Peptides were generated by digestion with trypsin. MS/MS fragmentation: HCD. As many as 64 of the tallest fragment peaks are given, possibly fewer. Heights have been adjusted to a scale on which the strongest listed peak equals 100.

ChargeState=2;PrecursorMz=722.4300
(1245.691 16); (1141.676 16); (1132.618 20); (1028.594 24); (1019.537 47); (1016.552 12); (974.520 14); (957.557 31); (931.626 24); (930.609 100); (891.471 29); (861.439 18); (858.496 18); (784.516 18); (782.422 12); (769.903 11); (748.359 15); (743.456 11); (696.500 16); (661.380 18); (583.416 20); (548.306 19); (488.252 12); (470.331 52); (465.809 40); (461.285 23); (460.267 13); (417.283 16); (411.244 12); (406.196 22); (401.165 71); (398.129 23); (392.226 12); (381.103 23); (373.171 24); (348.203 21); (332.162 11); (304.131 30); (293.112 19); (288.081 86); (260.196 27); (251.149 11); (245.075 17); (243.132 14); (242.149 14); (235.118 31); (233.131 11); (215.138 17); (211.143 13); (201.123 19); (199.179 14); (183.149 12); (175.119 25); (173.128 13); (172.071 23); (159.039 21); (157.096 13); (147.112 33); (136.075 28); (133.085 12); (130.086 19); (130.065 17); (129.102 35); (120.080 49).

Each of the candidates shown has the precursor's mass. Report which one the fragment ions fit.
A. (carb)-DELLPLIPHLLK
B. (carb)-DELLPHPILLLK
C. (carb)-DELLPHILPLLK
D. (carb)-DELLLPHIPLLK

It's C: (carb)-DELLPHILPLLK. Counting the matched b and y ions gives 8 for A, 10 for B, 14 for C and 11 for D.

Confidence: 99%
Marked peaks: 930.609 y8, 288.081 b2, 401.165 b3, 470.331 y4, 465.809 y8++, 129.102 y1-H2O, 147.112 y1, 260.196 y2, 373.171 a3, 461.285 internal LLPH, 348.203 internal LPH, 159.039 b1, 583.416 y5, 130.086 y1-NH3, 861.439 b7, 417.283 y7++, 696.500 y6, 748.359 b6, 974.520 b8